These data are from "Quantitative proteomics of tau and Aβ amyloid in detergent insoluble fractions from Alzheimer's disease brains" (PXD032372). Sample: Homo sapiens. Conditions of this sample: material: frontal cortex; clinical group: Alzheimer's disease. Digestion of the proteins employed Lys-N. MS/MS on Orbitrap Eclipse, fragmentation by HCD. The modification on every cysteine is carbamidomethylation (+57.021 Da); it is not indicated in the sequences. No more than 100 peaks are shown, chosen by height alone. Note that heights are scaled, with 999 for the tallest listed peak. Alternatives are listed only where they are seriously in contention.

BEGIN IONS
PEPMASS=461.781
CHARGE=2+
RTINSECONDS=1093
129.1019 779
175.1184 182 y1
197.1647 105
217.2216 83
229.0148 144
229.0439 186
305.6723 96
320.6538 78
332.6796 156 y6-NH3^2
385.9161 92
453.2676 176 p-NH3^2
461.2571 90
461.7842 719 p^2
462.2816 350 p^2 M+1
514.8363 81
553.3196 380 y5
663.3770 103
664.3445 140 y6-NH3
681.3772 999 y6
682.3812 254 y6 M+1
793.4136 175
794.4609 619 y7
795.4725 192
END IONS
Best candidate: KLQGAHLR, fairly confident; else KLQAHGIR, doubtful
Modified residues: none
Formula: C40H71N15O10
Monoisotopic mass: 921.5508 Da
Share of listed intensity explained: 64%
Bond coverage: 4 of 7
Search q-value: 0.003
From protein: Sodium-dependent proline transporter (SLC6A7, Q99884)
Location: 3-10
Organism: Homo sapiens
Observed mass: 921.547 Da